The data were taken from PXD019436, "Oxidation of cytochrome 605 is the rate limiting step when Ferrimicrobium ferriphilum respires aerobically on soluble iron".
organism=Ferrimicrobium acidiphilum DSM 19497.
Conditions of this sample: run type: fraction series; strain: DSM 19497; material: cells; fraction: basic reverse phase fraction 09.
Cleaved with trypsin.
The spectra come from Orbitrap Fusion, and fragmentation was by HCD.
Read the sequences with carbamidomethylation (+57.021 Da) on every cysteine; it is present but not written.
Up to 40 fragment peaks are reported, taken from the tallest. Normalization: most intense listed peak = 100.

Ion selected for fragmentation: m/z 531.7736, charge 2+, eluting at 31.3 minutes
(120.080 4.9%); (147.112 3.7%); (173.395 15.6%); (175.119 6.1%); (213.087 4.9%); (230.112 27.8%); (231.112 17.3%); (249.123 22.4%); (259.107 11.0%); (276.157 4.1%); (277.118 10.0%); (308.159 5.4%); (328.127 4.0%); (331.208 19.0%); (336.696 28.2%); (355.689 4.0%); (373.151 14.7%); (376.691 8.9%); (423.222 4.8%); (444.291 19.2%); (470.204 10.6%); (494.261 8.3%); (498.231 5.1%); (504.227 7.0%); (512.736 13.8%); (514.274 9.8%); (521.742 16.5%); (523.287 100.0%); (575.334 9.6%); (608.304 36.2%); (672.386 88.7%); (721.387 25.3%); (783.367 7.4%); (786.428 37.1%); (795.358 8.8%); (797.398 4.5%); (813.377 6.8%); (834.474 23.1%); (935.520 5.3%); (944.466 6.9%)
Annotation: imm. F at 120.080 | y1 at 175.119 | a2 at 249.123 | b2-H2O at 259.107 | b2 at 277.118 | y3 at 331.208 | y6++ at 336.696 | b3-H2O at 373.151 | y4 at 444.291 | b4-H2O at 470.204 | y5 at 575.334 | y6 at 672.386 | y7 at 786.428
Proposed sequence: EFNPMLGVR (prob. 99%)
Cleavages seen: 6 of 8
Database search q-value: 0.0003
Stretches of unproven order: E1-F2, G7-V8
Probably co-isolated: QTLINAFEK, 2+, precursor 532.29. Ions: y1 at 147.112 | b2 at 230.112 | y2 at 276.157 | y3 at 423.222 | y4 at 494.261 | y5 at 608.304 | y6 at 721.387 | y7 at 834.474 | y8 at 935.520